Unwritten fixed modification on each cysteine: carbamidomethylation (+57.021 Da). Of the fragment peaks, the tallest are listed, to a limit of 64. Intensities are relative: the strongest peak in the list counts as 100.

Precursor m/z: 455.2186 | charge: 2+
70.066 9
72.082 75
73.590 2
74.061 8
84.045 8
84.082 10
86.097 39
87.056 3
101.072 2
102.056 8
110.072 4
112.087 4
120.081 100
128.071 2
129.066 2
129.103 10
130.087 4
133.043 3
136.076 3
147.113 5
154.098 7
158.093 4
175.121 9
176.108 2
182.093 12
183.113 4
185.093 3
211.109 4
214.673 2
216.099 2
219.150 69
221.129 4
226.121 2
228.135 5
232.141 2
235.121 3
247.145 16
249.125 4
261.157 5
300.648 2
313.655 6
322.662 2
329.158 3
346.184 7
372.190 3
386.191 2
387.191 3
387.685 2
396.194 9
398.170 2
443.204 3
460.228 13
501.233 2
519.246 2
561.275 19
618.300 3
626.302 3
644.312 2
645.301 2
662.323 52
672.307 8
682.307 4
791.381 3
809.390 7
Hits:
1) LNYEENK | very likely, 90%
Modifications: none; Elemental formula: C39H60N10O15; Mass error: -1.4 ppm; Share of listed intensity explained: 19%; Backbone bonds with an ion: 4 of 6; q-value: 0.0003; Protein match: Structural maintenance of chromosomes protein 2 (SMC2, O95347); Order taken from the database: L1-N2
Identified fragments:
E-18 immonium: 84.045
K-17 immonium: 84.082
L/I immonium: 86.097
N immonium: 87.056
E immonium: 102.056
y(1)-18: 129.103
y(1)-17: 130.087
Y immonium: 136.076
y(1): 147.113
b(2)-17: 211.109
b(2): 228.135
y(2): 261.157
y(3)-18: 372.190
y(4)-18: 501.233
y(4): 519.246
y(5): 682.307

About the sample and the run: Sampled organism(s): Homo sapiens. Recorded for this sample: time: 7 h; method: label-free. Digest: trypsin. The peptide ions were fragmented by HCD.